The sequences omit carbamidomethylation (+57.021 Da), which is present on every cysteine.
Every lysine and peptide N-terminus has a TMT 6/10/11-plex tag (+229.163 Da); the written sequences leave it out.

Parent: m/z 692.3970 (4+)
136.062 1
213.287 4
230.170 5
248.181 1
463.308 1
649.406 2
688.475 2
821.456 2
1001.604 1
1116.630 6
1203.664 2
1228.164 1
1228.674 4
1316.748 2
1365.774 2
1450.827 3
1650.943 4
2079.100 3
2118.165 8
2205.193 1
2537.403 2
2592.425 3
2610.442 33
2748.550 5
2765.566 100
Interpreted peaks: 230.170 cleaved tag, 463.308 y2, 649.406 y4, 688.475 b2, 821.456 y6, 1001.604 b5, 1116.630 b6, 1203.664 b7, 1316.748 b8, 1450.827 y10, 1650.943 y12, 2079.100 y16, 2118.165 b14, 2205.193 b15
Ranking:
- TKPSEDSLSGQKGDSVSK | 0.99
Formula: C107[13C]16H208N26[15N]4O40; Theoretical neutral mass: 2765.5582 Da; Precursor error: +0.2 ppm; Intensity explained: 21%; Protein: RNA-binding protein FXR2 (FXR2, P51116); Organism: Homo sapiens; Order not shown by the fragments: T1-K2, P3-E5, S9-K12, G13-D14, S17-K18

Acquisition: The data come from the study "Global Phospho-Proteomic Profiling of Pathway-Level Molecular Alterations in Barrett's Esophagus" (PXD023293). The specimen is from Homo sapiens. The protease used was trypsin. The experiment used Q Exactive HF-X as its mass spectrometer. Where isotope peaks gave a fragment's charge, it was converted to its singly charged m/z.